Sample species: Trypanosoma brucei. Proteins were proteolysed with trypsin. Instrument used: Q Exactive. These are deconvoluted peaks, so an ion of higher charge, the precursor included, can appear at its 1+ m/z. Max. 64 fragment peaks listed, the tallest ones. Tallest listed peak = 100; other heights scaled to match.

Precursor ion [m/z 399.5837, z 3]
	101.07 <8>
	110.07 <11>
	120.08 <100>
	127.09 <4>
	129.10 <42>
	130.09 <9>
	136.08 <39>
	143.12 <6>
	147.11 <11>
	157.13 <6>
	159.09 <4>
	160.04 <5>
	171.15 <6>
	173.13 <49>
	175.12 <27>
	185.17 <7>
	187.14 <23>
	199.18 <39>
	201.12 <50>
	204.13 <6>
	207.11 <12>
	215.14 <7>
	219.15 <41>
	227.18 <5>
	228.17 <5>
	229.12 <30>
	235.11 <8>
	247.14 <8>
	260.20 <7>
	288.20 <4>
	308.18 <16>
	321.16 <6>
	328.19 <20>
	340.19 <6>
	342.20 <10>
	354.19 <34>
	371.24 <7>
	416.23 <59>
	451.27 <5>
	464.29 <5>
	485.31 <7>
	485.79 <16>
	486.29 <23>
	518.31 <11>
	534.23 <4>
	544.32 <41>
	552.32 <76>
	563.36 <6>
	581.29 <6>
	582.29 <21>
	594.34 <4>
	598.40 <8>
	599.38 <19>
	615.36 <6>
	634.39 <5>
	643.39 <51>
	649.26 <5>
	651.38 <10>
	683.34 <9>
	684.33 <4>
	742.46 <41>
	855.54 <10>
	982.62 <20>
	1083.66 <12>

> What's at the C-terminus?
R, that is, arginine.

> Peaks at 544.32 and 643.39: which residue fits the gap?
The gap amounts to 99.07; the matching residue is valine (V) at residue mass 99.07.

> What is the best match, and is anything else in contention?
1. LIDIVVKPSGR, 0.99

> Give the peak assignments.
y4 416.23, y6 643.39, y5 544.32, y7 742.46, a2 199.18, y1 175.12, int(DIV) 328.19, y9 2+ 485.79, y10 1083.66, y8 855.54, b3 342.20, b2 227.18

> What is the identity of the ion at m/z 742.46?
The ion y7 gives the peak at m/z 742.46; it corresponds to the last 7 residues (VVKPSGR), charge 1+.

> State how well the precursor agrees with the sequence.
A theoretical m/z of 399.5836 puts the error at +0.3 ppm.